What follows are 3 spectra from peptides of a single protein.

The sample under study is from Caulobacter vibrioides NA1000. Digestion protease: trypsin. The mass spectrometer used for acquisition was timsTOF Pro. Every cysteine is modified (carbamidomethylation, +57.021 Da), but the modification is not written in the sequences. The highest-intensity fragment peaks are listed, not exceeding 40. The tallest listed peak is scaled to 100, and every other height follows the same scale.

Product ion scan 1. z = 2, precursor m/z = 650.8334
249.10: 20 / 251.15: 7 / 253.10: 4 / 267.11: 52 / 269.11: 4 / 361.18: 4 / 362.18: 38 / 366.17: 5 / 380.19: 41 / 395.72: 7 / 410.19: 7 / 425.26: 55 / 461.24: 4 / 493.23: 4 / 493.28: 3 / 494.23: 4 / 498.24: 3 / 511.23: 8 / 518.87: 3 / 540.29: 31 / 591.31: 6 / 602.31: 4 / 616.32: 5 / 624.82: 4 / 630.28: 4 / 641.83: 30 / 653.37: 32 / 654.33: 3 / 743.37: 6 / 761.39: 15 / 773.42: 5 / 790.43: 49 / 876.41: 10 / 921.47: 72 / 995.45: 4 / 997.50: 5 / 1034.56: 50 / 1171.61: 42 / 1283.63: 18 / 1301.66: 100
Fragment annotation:
- b2-18, 249.10
- internal HL, 251.15
- b2, 267.11
- b3-18, 362.18
- b3, 380.19
- y6^2, 395.72
- y3, 425.26
- y7^2, 461.24
- b4-18, 493.23
- b8-18^2, 498.24
- b4, 511.23
- y4, 540.29
- b5-18, 630.28
- prec-18^2, 641.83
- y5, 653.37
- b6-18, 743.37
- b6, 761.39
- y6-17, 773.42
- y6, 790.43
- b7, 876.41
- y7, 921.47
- b8-18, 995.45
- y8, 1034.56
- y9, 1171.61
ID: EHLMHLDHLR
Confidence in the match: very high
Other contenders: none

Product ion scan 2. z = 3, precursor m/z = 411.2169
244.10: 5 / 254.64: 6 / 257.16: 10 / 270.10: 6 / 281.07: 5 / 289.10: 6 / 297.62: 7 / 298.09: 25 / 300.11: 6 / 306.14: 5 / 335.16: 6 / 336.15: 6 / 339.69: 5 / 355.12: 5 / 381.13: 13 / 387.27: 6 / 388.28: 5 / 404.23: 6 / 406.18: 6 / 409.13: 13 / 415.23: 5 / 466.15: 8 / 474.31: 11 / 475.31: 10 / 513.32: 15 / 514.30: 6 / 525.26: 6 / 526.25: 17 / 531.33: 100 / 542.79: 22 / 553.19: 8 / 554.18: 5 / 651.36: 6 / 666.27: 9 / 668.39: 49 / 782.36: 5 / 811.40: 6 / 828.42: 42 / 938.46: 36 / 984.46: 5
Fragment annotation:
- y2-17, 257.16
- internal QC, 289.10
- internal CHG, 355.12
- y3, 387.27
- b3, 404.23
- y4, 474.31
- y5-18, 513.32
- y5-17, 514.30
- y5, 531.33
- y9^2, 542.79
- y6-17, 651.36
- y6, 668.39
- y7, 828.42
- y8-18, 938.46
ID: FKQCHGSLVR
Confidence in the match: very high
Other contenders: none

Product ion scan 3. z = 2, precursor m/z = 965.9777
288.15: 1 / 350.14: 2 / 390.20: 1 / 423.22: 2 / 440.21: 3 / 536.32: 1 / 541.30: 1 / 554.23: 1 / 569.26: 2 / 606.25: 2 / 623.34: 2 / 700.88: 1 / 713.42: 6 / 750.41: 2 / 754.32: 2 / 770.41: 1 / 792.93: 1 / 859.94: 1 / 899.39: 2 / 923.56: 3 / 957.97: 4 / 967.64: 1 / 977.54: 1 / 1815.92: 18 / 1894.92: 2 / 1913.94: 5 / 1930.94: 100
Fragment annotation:
- b4, 440.21
- b5, 569.26
- y5, 623.34
- y6, 770.41
- y14^2, 859.94
- y15, 1815.92
- prec, 1930.94
ID: DPLNEYKTEAFSLFEK
Confidence in the match: very high
Other contenders: none

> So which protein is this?
Protein translocase subunit SecA (secA, B8H392).

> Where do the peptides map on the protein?
EHLMHLDHLR (788-797), DPLNEYKTEAFSLFEK (809-824), FKQCHGSLVR (914-923).

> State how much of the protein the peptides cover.
They cover 4% of the protein, 36 of its 923 residues.